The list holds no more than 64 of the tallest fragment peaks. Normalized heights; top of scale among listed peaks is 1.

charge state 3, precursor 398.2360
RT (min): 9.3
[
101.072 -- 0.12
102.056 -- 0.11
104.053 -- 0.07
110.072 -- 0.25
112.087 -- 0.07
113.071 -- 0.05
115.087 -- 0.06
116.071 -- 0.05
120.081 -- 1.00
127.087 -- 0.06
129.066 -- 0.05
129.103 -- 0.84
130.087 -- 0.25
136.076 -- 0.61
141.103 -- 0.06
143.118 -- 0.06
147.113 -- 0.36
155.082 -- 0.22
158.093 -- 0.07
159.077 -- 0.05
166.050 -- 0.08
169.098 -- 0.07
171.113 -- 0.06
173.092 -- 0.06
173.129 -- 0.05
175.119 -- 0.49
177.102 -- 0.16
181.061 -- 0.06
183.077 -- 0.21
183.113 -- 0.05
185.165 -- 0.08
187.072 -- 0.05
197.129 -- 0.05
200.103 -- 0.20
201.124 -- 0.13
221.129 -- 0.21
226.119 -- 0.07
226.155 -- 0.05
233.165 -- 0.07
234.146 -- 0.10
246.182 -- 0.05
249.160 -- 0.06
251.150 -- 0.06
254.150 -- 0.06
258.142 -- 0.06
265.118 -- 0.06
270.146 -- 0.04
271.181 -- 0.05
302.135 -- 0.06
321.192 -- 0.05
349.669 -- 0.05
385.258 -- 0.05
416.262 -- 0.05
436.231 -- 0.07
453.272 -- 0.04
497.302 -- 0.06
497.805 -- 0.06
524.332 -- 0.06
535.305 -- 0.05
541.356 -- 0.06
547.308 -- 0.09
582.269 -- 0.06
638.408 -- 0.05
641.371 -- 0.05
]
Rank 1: RAQAQPGVPLR
Posterior probability: 0.75
Competing matches: anything else, probability 0.25
Neutral mass: 1191.686 Da
Fragment matches: 101.072 -> imm. Q; 112.087 -> imm. R-NH3; 158.093 -> y1-NH3; 175.119 -> y1; 271.181 -> y5^2; 385.258 -> y3; 524.332 -> y5-NH3; 541.356 -> y5; 638.408 -> y6

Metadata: Proteolytic enzyme: trypsin. Note that the data were acquired on Q Exactive Plus with HCD fragmentation.